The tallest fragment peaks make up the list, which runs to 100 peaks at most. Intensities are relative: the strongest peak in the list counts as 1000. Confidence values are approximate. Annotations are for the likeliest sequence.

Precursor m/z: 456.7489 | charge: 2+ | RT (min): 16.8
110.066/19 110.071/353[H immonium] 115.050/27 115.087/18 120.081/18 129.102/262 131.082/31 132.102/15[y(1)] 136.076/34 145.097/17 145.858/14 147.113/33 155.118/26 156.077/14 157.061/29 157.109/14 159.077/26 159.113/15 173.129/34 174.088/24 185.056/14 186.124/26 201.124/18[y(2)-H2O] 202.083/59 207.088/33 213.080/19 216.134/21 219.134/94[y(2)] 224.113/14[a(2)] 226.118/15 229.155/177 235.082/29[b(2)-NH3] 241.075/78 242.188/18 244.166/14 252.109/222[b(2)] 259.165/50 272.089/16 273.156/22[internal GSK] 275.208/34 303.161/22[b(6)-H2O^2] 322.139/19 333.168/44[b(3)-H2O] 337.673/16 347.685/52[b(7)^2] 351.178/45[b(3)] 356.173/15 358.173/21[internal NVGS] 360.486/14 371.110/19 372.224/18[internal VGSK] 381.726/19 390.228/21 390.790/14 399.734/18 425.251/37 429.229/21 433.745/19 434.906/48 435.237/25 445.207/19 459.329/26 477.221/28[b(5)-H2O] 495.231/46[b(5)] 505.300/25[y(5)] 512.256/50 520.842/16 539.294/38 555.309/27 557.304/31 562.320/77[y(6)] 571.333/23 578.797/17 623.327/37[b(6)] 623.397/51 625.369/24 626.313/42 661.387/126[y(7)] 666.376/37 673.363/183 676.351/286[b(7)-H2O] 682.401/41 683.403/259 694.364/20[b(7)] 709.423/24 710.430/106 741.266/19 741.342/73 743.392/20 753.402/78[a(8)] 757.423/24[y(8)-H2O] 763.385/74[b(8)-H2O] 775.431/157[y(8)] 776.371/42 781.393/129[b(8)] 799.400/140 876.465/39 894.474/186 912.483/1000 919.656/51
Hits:
  HNVGSKASL 0.99
Modifications: none
Formula: C38H65N13O13
Error: +0.8 ppm
Cleavages seen: 8 of 8
From protein: Ly6/PLAUR domain-containing protein 8 (LYPD8, Q6UX82)
Protein positions: 214-222
Neutral mass: 911.483 Da
Stretches of unproven order: none

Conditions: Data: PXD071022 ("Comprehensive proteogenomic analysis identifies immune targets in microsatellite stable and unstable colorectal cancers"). The sample originates from Homo sapiens. There was no protease digestion in this experiment. Instrument of acquisition: Orbitrap Ascend.